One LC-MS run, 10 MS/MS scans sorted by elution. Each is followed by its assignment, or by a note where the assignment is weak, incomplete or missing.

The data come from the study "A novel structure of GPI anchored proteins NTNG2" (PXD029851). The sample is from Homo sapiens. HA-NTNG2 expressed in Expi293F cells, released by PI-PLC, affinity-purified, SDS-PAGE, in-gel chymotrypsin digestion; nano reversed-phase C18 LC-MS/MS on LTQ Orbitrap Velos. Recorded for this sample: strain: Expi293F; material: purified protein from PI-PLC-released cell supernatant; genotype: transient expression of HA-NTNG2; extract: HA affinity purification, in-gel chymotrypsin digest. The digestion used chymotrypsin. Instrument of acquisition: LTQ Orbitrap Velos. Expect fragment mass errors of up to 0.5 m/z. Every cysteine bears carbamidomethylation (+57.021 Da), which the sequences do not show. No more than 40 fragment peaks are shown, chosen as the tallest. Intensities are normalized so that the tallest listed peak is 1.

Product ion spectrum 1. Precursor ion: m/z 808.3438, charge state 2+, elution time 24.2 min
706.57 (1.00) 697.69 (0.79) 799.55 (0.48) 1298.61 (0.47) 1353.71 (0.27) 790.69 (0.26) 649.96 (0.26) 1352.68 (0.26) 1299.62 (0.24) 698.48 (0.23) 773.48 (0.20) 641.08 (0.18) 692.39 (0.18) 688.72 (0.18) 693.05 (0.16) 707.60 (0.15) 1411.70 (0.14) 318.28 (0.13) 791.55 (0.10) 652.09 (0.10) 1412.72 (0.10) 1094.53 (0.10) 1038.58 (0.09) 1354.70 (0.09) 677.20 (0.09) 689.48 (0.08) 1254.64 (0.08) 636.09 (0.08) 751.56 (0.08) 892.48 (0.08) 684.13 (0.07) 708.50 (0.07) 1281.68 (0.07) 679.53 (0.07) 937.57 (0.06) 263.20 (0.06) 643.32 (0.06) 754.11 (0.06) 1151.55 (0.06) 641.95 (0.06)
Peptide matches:
#1 NSCTDTGRSDGFLW, probability 0.99
Modified residues: only the fixed ones
Calculated monoisotopic mass: 1614.6733 Da
From protein: 72 kDa type IV collagenase (MMP2, P08253)
Protein positions: 245-258
Taxon: Homo sapiens
Precursor neutral mass: 1614.673 Da
Marked peaks:
706.57 (1.00)(b_13++) 697.69 (0.79)(?) 799.55 (0.48)(parent-H2O++) 1298.61 (0.47)(b_12) 1353.71 (0.27)(?) 790.69 (0.26)(?) 649.96 (0.26)(b_12++) 1352.68 (0.26)(?) 1299.62 (0.24)(b_12 isotope) 698.48 (0.23)(?) 773.48 (0.20)(?) 641.08 (0.18)(?) 692.39 (0.18)(?) 688.72 (0.18)(?) 693.05 (0.16)(?) 707.60 (0.15)(?) 1411.70 (0.14)(b_13) 318.28 (0.13)(y_2) 791.55 (0.10)(?) 652.09 (0.10)(?) 1412.72 (0.10)(b_13 isotope) 1094.53 (0.10)(b_10) 1038.58 (0.09)(y_9) 1354.70 (0.09)(?) 677.20 (0.09)(?) 689.48 (0.08)(?) 1254.64 (0.08)(y_11) 636.09 (0.08)(?) 751.56 (0.08)(y_13++) 892.48 (0.08)(b_8) 684.13 (0.07)(?) 708.50 (0.07)(?) 1281.68 (0.07)(b_12-NH3) 679.53 (0.07)(?) 937.57 (0.06)(y_8) 263.20 (0.06)(?) 643.32 (0.06)(?) 754.11 (0.06)(?) 1151.55 (0.06)(b_11) 641.95 (0.06)(?)

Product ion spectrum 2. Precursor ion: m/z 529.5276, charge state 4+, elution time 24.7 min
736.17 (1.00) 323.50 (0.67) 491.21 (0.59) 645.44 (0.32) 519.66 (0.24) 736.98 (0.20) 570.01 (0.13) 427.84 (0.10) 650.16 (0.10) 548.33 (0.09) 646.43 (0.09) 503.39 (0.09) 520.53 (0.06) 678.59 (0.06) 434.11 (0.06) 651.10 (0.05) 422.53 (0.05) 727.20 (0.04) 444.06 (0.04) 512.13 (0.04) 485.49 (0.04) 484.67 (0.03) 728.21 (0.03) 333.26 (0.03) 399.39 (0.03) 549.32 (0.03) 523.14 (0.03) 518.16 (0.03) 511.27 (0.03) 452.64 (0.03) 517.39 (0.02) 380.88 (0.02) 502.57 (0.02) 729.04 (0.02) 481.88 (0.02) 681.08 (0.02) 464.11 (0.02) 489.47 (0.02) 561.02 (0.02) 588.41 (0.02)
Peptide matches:
#1 VKVKVEPSGITCGDPPERF, probability 0.90
Modified residues: only the fixed ones
Calculated monoisotopic mass: 2114.0830 Da
From protein: Netrin-G2 (NTNG2, Q96CW9)
Protein positions: 50-68
Taxon: Homo sapiens
Precursor neutral mass: 2114.081 Da
Marked peaks:
736.17 (1.00)(b_14++) 323.50 (0.67)(y_5++) 491.21 (0.59)(b_14+++) 645.44 (0.32)(y_5) 519.66 (0.24)(b_10++) 736.98 (0.20)(?) 570.01 (0.13)(b_11++) 427.84 (0.10)(?) 650.16 (0.10)(b_12++) 548.33 (0.09)(y_4) 646.43 (0.09)(y_5 isotope) 503.39 (0.09)(?) 520.53 (0.06)(?) 678.59 (0.06)(b_13++) 434.11 (0.06)(?) 651.10 (0.05)(?) 422.53 (0.05)(?) 727.20 (0.04)(?) 444.06 (0.04)(?) 512.13 (0.04)(?) 485.49 (0.04)(?) 484.67 (0.03)(?) 728.21 (0.03)(?) 333.26 (0.03)(?) 399.39 (0.03)(?) 549.32 (0.03)(y_4 isotope) 523.14 (0.03)(?) 518.16 (0.03)(?) 511.27 (0.03)(?) 452.64 (0.03)(?) 517.39 (0.02)(?) 380.88 (0.02)(?) 502.57 (0.02)(?) 729.04 (0.02)(?) 481.88 (0.02)(?) 681.08 (0.02)(?) 464.11 (0.02)(?) 489.47 (0.02)(?) 561.02 (0.02)(?) 588.41 (0.02)(?)

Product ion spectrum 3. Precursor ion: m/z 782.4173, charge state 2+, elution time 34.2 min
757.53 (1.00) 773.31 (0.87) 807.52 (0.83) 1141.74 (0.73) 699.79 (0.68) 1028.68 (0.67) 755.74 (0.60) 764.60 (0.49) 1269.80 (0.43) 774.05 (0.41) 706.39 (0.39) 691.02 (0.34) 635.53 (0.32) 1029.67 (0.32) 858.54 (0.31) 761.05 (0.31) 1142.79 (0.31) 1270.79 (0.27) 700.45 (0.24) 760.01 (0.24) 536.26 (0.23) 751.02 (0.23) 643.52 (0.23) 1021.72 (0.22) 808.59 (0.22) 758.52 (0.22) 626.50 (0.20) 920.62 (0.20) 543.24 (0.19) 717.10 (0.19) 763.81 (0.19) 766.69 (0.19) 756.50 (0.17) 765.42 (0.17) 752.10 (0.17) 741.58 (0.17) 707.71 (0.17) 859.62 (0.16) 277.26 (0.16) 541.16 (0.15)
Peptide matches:
#1 VEKGETITGLLQEF, probability 0.99
Modified residues: none
Calculated monoisotopic mass: 1562.8192 Da
From protein: Protein NDRG1 (NDRG1, Q92597)
Protein positions: 17-30
Taxon: Homo sapiens
Precursor neutral mass: 1562.820 Da
Marked peaks:
757.53 (1.00)(b_7) 773.31 (0.87)(parent-H2O++) 807.52 (0.83)(y_7) 1141.74 (0.73)(b_11) 699.79 (0.68)(?) 1028.68 (0.67)(b_10) 755.74 (0.60)(?) 764.60 (0.49)(?) 1269.80 (0.43)(b_12) 774.05 (0.41)(?) 706.39 (0.39)(y_6) 691.02 (0.34)(?) 635.53 (0.32)(b_12++) 1029.67 (0.32)(b_10 isotope) 858.54 (0.31)(b_8) 761.05 (0.31)(?) 1142.79 (0.31)(b_11 isotope) 1270.79 (0.27)(b_12 isotope) 700.45 (0.24)(?) 760.01 (0.24)(?) 536.26 (0.23)(y_4) 751.02 (0.23)(?) 643.52 (0.23)(?) 1021.72 (0.22)(y_9) 808.59 (0.22)(y_7 isotope) 758.52 (0.22)(b_7 isotope) 626.50 (0.20)(b_6-H2O) 920.62 (0.20)(y_8) 543.24 (0.19)(b_5) 717.10 (0.19)(?) 763.81 (0.19)(?) 766.69 (0.19)(?) 756.50 (0.17)(?) 765.42 (0.17)(?) 752.10 (0.17)(?) 741.58 (0.17)(?) 707.71 (0.17)(?) 859.62 (0.16)(b_8 isotope) 277.26 (0.16)(y_2-H2O) 541.16 (0.15)(?)

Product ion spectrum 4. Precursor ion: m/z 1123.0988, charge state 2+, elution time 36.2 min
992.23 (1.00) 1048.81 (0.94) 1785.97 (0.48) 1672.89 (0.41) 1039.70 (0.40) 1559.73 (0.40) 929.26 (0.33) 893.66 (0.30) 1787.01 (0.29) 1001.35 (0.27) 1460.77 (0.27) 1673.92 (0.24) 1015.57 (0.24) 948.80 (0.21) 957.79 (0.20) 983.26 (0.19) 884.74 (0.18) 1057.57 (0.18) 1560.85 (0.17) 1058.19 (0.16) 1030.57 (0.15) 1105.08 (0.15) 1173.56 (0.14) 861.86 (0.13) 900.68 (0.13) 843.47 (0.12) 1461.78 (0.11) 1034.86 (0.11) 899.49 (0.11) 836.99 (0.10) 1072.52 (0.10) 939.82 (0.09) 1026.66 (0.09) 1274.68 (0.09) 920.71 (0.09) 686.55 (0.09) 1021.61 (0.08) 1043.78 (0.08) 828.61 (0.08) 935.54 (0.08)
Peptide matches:
#1 SKAQDIEAGDGTTSVVIIAGSLL, probability 0.99
Modified residues: none
Calculated monoisotopic mass: 2244.1849 Da
From protein: T-complex protein 1 subunit delta (CCT4, P50991)
Protein positions: 95-117
Taxon: Homo sapiens
Precursor neutral mass: 2244.183 Da
Marked peaks:
992.23 (1.00)(?) 1048.81 (0.94)(?) 1785.97 (0.48)(b_18) 1672.89 (0.41)(b_17) 1039.70 (0.40)(?) 1559.73 (0.40)(b_16) 929.26 (0.33)(b_19++) 893.66 (0.30)(b_18++) 1787.01 (0.29)(b_18 isotope) 1001.35 (0.27)(?) 1460.77 (0.27)(b_15) 1673.92 (0.24)(b_17 isotope) 1015.57 (0.24)(b_10) 948.80 (0.21)(?) 957.79 (0.20)(b_20++) 983.26 (0.19)(?) 884.74 (0.18)(y_9) 1057.57 (0.18)(b_22++) 1560.85 (0.17)(b_16 isotope) 1058.19 (0.16)(?) 1030.57 (0.15)(?) 1105.08 (0.15)(?) 1173.56 (0.14)(b_12) 861.86 (0.13)(?) 900.68 (0.13)(b_9) 843.47 (0.12)(b_8) 1461.78 (0.11)(b_15 isotope) 1034.86 (0.11)(?) 899.49 (0.11)(?) 836.99 (0.10)(b_17++) 1072.52 (0.10)(b_11) 939.82 (0.09)(?) 1026.66 (0.09)(?) 1274.68 (0.09)(b_13) 920.71 (0.09)(?) 686.55 (0.09)(y_7) 1021.61 (0.08)(?) 1043.78 (0.08)(?) 828.61 (0.08)(?) 935.54 (0.08)(?)

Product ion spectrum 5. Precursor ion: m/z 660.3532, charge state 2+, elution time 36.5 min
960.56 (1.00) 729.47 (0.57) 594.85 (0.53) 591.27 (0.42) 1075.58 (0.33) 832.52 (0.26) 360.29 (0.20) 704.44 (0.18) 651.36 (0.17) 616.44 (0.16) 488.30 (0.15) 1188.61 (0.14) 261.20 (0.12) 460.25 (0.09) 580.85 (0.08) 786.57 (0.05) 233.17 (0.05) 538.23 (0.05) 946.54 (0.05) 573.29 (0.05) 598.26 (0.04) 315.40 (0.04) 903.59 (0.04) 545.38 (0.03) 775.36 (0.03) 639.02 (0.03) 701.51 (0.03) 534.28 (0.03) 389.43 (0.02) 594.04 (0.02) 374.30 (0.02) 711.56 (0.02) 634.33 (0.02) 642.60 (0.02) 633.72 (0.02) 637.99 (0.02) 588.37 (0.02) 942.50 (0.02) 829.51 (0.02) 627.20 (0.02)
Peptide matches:
#1 FLVGAGAIGCELL, probability 0.99
Modified residues: only the fixed ones
Calculated monoisotopic mass: 1318.6955 Da
From protein: Ubiquitin-like modifier-activating enzyme 1 (UBA1, P22314)
Protein positions: 472-484
Taxon: Homo sapiens
Precursor neutral mass: 1318.692 Da
Marked peaks:
960.56 (1.00)(y_10) 729.47 (0.57)(b_8) 594.85 (0.53)(?) 591.27 (0.42)(y_5) 1075.58 (0.33)(b_11) 832.52 (0.26)(y_8) 360.29 (0.20)(b_3) 704.44 (0.18)(y_6) 651.36 (0.17)(parent-H2O++) 616.44 (0.16)(b_7) 488.30 (0.15)(b_5) 1188.61 (0.14)(b_12) 261.20 (0.12)(b_2) 460.25 (0.09)(a_5) 580.85 (0.08)(?) 786.57 (0.05)(b_9) 233.17 (0.05)(a_2) 538.23 (0.05)(?) 946.54 (0.05)(b_10) 573.29 (0.05)(y_5-H2O) 598.26 (0.04)(b_7-H2O) 315.40 (0.04)(?) 903.59 (0.04)(y_9) 545.38 (0.03)(b_6) 775.36 (0.03)(y_7) 639.02 (0.03)(?) 701.51 (0.03)(a_8) 534.28 (0.03)(y_4) 389.43 (0.02)(a_4) 594.04 (0.02)(?) 374.30 (0.02)(y_3) 711.56 (0.02)(b_8-H2O) 634.33 (0.02)(?) 642.60 (0.02)(?) 633.72 (0.02)(?) 637.99 (0.02)(?) 588.37 (0.02)(?) 942.50 (0.02)(y_10-H2O) 829.51 (0.02)(?) 627.20 (0.02)(?)

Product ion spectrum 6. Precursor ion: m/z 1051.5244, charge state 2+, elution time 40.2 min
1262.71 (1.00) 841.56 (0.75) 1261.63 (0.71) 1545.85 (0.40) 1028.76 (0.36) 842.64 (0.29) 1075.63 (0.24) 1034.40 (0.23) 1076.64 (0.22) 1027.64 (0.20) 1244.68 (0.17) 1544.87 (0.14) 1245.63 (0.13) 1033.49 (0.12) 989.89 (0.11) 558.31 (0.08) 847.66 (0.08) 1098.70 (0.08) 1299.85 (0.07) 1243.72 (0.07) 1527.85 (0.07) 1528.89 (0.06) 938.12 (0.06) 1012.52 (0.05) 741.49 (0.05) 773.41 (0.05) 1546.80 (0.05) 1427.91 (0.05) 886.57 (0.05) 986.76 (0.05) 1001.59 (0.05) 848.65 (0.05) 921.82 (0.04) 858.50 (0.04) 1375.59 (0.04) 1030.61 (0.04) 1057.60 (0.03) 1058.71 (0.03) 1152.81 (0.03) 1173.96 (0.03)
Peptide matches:
#1 NFEALTQAEAWPSVPTDLL, probability 0.90
Modified residues: none
Calculated monoisotopic mass: 2101.0368 Da
From protein: Galectin-3-binding protein (LGALS3BP, Q08380)
Protein positions: 286-304
Taxon: Homo sapiens
Precursor neutral mass: 2101.034 Da
Marked peaks:
1262.71 (1.00)(?) 841.56 (0.75)(y_8) 1261.63 (0.71)(b_11) 1545.85 (0.40)(?) 1028.76 (0.36)(?) 842.64 (0.29)(y_8 isotope) 1075.63 (0.24)(b_10) 1034.40 (0.23)(?) 1076.64 (0.22)(?) 1027.64 (0.20)(y_9) 1244.68 (0.17)(b_11-NH3) 1544.87 (0.14)(b_14) 1245.63 (0.13)(b_11-NH3 isotope) 1033.49 (0.12)(?) 989.89 (0.11)(?) 558.31 (0.08)(b_5-NH3 or y_5) 847.66 (0.08)(?) 1098.70 (0.08)(y_10) 1299.85 (0.07)(?) 1243.72 (0.07)(b_11-H2O) 1527.85 (0.07)(?) 1528.89 (0.06)(?) 938.12 (0.06)(?) 1012.52 (0.05)(?) 741.49 (0.05)(?) 773.41 (0.05)(?) 1546.80 (0.05)(?) 1427.91 (0.05)(?) 886.57 (0.05)(?) 986.76 (0.05)(?) 1001.59 (0.05)(?) 848.65 (0.05)(?) 921.82 (0.04)(?) 858.50 (0.04)(b_8-NH3) 1375.59 (0.04)(?) 1030.61 (0.04)(?) 1057.60 (0.03)(b_10-H2O) 1058.71 (0.03)(?) 1152.81 (0.03)(?) 1173.96 (0.03)(?)

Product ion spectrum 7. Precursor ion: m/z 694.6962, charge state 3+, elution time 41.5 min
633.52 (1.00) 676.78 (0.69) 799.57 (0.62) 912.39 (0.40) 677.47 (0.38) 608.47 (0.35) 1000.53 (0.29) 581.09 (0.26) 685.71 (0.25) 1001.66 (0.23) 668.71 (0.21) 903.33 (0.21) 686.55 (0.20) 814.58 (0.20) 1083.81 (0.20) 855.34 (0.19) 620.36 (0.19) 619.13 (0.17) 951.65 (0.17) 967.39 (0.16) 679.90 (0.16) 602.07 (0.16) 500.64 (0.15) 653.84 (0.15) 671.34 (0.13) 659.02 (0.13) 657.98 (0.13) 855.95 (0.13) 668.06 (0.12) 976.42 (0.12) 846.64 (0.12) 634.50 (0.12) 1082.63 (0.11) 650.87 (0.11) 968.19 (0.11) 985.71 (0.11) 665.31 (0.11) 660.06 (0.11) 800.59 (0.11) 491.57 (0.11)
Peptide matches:
#1 EALTQAEAWPSVPTDLLQL, probability 0.60
#2 another sequence or form, probability 0.40
Precursor neutral mass: 2081.067 Da
Marked peaks:
633.52 (1.00)(b_12-H2O++) 676.78 (0.69)(?) 799.57 (0.62)(y_7) 912.39 (0.40)(b_17++) 677.47 (0.38)(?) 608.47 (0.35)(?) 1000.53 (0.29)(b_9) 581.09 (0.26)(?) 685.71 (0.25)(?) 1001.66 (0.23)(?) 668.71 (0.21)(?) 903.33 (0.21)(?) 686.55 (0.20)(?) 814.58 (0.20)(b_8) 1083.81 (0.20)(?) 855.34 (0.19)(?) 620.36 (0.19)(?) 619.13 (0.17)(?) 951.65 (0.17)(?) 967.39 (0.16)(?) 679.90 (0.16)(?) 602.07 (0.16)(?) 500.64 (0.15)(?) 653.84 (0.15)(?) 671.34 (0.13)(?) 659.02 (0.13)(?) 657.98 (0.13)(?) 855.95 (0.13)(?) 668.06 (0.12)(?) 976.42 (0.12)(b_18++) 846.64 (0.12)(b_16-H2O++) 634.50 (0.12)(?) 1082.63 (0.11)(y_10) 650.87 (0.11)(?) 968.19 (0.11)(?) 985.71 (0.11)(y_9) 665.31 (0.11)(?) 660.06 (0.11)(?) 800.59 (0.11)(y_7 isotope) 491.57 (0.11)(?)

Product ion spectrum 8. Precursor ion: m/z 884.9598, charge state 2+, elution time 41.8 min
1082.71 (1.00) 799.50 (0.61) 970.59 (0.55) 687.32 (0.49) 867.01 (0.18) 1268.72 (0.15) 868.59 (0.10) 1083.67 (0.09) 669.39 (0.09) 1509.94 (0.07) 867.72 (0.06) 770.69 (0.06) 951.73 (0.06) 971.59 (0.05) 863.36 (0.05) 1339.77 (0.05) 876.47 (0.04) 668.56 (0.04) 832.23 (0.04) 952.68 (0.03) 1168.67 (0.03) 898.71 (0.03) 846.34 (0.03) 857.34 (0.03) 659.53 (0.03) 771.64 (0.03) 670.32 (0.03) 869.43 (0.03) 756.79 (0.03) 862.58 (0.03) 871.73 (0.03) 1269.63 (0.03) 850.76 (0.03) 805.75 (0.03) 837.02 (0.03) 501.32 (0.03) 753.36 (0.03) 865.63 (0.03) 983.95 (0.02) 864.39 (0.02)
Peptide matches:
#1 TQAEAWPSVPTDLLQL, probability 0.90
Modified residues: none
Calculated monoisotopic mass: 1767.9043 Da
From protein: Galectin-3-binding protein (LGALS3BP, Q08380)
Protein positions: 291-306
Taxon: Homo sapiens
Precursor neutral mass: 1767.905 Da
Marked peaks:
1082.71 (1.00)(y_10) 799.50 (0.61)(y_7) 970.59 (0.55)(b_9) 687.32 (0.49)(b_6) 867.01 (0.18)(?) 1268.72 (0.15)(y_11) 868.59 (0.10)(?) 1083.67 (0.09)(y_10 isotope) 669.39 (0.09)(b_6-H2O) 1509.94 (0.07)(b_14) 867.72 (0.06)(?) 770.69 (0.06)(?) 951.73 (0.06)(?) 971.59 (0.05)(b_9 isotope) 863.36 (0.05)(?) 1339.77 (0.05)(y_12) 876.47 (0.04)(?) 668.56 (0.04)(?) 832.23 (0.04)(?) 952.68 (0.03)(?) 1168.67 (0.03)(b_11) 898.71 (0.03)(y_8) 846.34 (0.03)(?) 857.34 (0.03)(?) 659.53 (0.03)(a_6) 771.64 (0.03)(?) 670.32 (0.03)(?) 869.43 (0.03)(?) 756.79 (0.03)(?) 862.58 (0.03)(?) 871.73 (0.03)(?) 1269.63 (0.03)(y_11 isotope) 850.76 (0.03)(?) 805.75 (0.03)(?) 837.02 (0.03)(?) 501.32 (0.03)(b_5) 753.36 (0.03)(?) 865.63 (0.03)(?) 983.95 (0.02)(?) 864.39 (0.02)(?)

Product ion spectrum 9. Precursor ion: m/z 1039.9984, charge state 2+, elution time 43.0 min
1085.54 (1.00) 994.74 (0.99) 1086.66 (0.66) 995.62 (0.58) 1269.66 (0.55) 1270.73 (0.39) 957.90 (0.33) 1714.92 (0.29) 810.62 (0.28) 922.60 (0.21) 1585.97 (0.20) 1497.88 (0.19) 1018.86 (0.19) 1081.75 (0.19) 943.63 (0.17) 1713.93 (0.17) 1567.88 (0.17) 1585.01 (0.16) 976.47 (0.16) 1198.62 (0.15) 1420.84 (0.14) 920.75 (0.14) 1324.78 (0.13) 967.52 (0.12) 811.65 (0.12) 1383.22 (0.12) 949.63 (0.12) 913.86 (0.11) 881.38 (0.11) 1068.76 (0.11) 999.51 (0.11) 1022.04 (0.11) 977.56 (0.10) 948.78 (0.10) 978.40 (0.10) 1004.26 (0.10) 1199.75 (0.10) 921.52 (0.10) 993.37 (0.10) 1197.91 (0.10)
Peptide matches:
#1 DAPDIANIAISNELFEEAF, probability 0.90
Modified residues: none
Calculated monoisotopic mass: 2077.9844 Da
From protein: Clathrin heavy chain 1 (CLTC, Q00610)
Protein positions: 1051-1069
Taxon: Homo sapiens
Precursor neutral mass: 2077.982 Da
Marked peaks:
1085.54 (1.00)(y_9) 994.74 (0.99)(b_10) 1086.66 (0.66)(y_9 isotope) 995.62 (0.58)(b_10 isotope) 1269.66 (0.55)(y_11) 1270.73 (0.39)(y_11 isotope) 957.90 (0.33)(?) 1714.92 (0.29)(?) 810.62 (0.28)(b_8) 922.60 (0.21)(?) 1585.97 (0.20)(?) 1497.88 (0.19)(?) 1018.86 (0.19)(?) 1081.75 (0.19)(b_11) 943.63 (0.17)(?) 1713.93 (0.17)(b_16) 1567.88 (0.17)(y_14) 1585.01 (0.16)(b_15) 976.47 (0.16)(?) 1198.62 (0.15)(y_10) 1420.84 (0.14)(b_14-NH3) 920.75 (0.14)(?) 1324.78 (0.13)(b_13) 967.52 (0.12)(?) 811.65 (0.12)(b_8 isotope) 1383.22 (0.12)(?) 949.63 (0.12)(?) 913.86 (0.11)(?) 881.38 (0.11)(b_9) 1068.76 (0.11)(?) 999.51 (0.11)(?) 1022.04 (0.11)(?) 977.56 (0.10)(?) 948.78 (0.10)(?) 978.40 (0.10)(?) 1004.26 (0.10)(?) 1199.75 (0.10)(y_10 isotope) 921.52 (0.10)(?) 993.37 (0.10)(?) 1197.91 (0.10)(?)

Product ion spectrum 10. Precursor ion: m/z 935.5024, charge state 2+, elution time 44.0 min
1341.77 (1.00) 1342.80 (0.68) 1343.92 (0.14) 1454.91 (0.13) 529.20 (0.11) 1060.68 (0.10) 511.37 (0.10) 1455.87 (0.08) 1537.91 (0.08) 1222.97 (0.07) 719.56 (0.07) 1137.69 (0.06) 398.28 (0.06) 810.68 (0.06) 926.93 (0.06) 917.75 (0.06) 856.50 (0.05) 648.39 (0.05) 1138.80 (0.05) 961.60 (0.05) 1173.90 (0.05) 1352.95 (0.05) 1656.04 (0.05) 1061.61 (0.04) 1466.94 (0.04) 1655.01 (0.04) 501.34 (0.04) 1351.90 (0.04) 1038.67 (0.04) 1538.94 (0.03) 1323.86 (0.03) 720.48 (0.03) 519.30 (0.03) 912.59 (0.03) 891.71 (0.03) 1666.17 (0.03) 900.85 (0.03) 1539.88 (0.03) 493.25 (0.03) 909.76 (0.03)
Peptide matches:
#1 SQSLLPAIVELAEDAKW, probability 0.99
Modified residues: none
Calculated monoisotopic mass: 1868.9884 Da
Precursor neutral mass: 1868.990 Da
Marked peaks:
1341.77 (1.00)(y_12) 1342.80 (0.68)(y_12 isotope) 1343.92 (0.14)(?) 1454.91 (0.13)(y_13) 529.20 (0.11)(b_5) 1060.68 (0.10)(y_9) 511.37 (0.10)(b_5-H2O) 1455.87 (0.08)(y_13 isotope) 1537.91 (0.08)(b_15) 1222.97 (0.07)(b_12) 719.56 (0.07)(y_6) 1137.69 (0.06)(?) 398.28 (0.06)(b_4-H2O) 810.68 (0.06)(b_8) 926.93 (0.06)(?) 917.75 (0.06)(?) 856.50 (0.05)(?) 648.39 (0.05)(y_5) 1138.80 (0.05)(?) 961.60 (0.05)(y_8) 1173.90 (0.05)(y_10) 1352.95 (0.05)(?) 1656.04 (0.05)(y_15 isotope) 1061.61 (0.04)(y_9 isotope) 1466.94 (0.04)(b_14) 1655.01 (0.04)(y_15) 501.34 (0.04)(?) 1351.90 (0.04)(b_13) 1038.67 (0.04)(b_10) 1538.94 (0.03)(b_15 isotope) 1323.86 (0.03)(?) 720.48 (0.03)(y_6 isotope) 519.30 (0.03)(y_4) 912.59 (0.03)(?) 891.71 (0.03)(b_9-H2O) 1666.17 (0.03)(b_16) 900.85 (0.03)(?) 1539.88 (0.03)(?) 493.25 (0.03)(?) 909.76 (0.03)(b_9)